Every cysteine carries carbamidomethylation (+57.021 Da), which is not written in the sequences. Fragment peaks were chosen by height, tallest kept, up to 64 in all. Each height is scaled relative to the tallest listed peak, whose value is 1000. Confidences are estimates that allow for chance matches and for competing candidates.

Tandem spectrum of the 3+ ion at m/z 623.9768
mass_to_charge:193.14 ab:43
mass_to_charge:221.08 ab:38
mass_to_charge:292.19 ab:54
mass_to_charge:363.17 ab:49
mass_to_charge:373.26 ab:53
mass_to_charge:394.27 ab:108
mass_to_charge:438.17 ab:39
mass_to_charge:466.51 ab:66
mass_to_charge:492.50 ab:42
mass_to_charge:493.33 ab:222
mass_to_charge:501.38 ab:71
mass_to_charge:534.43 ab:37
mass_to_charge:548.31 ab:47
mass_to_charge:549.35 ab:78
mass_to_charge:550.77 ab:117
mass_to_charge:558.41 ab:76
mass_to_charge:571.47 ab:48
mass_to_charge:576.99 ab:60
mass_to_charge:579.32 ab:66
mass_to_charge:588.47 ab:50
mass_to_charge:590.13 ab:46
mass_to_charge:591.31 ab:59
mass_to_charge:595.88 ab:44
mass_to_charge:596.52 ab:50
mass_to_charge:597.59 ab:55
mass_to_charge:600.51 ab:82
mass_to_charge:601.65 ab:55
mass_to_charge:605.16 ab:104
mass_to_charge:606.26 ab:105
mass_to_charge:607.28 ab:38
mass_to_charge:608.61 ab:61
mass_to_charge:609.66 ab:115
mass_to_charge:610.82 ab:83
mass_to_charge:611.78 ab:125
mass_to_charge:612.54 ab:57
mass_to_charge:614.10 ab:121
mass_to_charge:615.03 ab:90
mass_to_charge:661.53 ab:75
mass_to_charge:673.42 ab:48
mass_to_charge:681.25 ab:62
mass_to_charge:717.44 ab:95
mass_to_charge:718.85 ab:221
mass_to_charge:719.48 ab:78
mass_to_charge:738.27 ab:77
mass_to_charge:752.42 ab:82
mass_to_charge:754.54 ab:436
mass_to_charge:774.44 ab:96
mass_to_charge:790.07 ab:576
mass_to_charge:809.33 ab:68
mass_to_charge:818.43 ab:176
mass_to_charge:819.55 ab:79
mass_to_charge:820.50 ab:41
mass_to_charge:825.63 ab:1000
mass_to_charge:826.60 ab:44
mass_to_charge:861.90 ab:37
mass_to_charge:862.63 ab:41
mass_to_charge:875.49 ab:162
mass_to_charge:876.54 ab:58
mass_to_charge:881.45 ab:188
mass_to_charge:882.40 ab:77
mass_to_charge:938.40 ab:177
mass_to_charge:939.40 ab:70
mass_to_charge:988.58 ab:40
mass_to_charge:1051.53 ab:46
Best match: GYAAADGAISFEAQRNTK, probability 0.99
Modifications: none; Chemical formula: C80H124N24O28; Precursor mass error: +3.7 ppm; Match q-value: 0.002; From protein: DNA-entry nuclease inhibitor (nin, P12669); Location: 39-56; Measured neutral mass: 1868.909 Da
Explained peaks: 717.44 -> y6 | 597.59 -> y10++ | 661.53 -> y12++ | 718.85 -> y13++ | 754.54 -> y14++ | 790.07 -> y15++ | 825.63 -> y16++ | 550.77 -> y16+++ | 605.16 -> y17+++ | 221.08 -> b2 | 292.19 -> b3 | 363.17 -> b4 | 549.35 -> b6 | 606.26 -> b7 | 862.63 -> b17++ | 193.14 -> a2 | 607.28 -> b7 iso1

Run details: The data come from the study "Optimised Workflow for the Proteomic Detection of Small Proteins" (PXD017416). The sample derives from Bacillus subtilis subsp. subtilis str. 168. The sample: strain: 168 trp+; material: cells (intracellular proteins); extract: Lys-C digest; method: LTQ Orbitrap Elite, CID. The method of fragmentation was CID. Fragment tolerance: 0.5 m/z.